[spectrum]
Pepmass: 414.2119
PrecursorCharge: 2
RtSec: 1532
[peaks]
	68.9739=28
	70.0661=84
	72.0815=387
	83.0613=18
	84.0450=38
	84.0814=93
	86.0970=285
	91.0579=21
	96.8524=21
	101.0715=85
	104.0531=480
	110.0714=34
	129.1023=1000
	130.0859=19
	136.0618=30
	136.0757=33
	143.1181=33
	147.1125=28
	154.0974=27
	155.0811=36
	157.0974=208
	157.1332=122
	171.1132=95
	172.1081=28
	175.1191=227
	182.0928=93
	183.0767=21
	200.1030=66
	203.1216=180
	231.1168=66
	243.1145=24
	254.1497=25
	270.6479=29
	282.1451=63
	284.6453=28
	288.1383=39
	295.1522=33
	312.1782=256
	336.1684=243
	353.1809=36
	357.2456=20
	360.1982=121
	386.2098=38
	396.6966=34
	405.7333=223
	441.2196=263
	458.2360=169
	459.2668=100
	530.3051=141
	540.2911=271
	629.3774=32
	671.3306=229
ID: GVMVEHR
ID confidence: firm
Modifications: none
Explained intensity: 63%
Cleavages seen: 5 of 6
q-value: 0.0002
Organism: Pseudomonas aeruginosa
Neutral mass: 826.409 Da
Fragment annotation:
| m/z | ion |
|---|---|
| 129.1023 | a2 |
| 104.0531 | immonium M |
| 72.0815 | immonium V |
| 540.2911 | y4 |
| 441.2196 | y3 |
| 312.1782 | y2 |
| 336.1684 | y5++ |
| 671.3306 | y5 |
| 175.1191 | y1 |
| 157.0974 | b2 |
| 203.1216 | internal VM-CO |
| 231.1168 | internal VM |
| 288.1383 | b3 |
| 84.0450 | immonium E-H2O |
| 110.0714 | immonium H |
| 295.1522 | y2-NH3 |
| 270.6479 | y4++ |

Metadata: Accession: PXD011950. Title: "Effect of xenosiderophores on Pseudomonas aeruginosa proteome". The sample was obtained from Pseudomonas aeruginosa PAO1. Sample conditions: strain: PAO1; material: cell lysate; medium: iron-starvation medium. Digestion: trypsin. The instrument used was Q Exactive.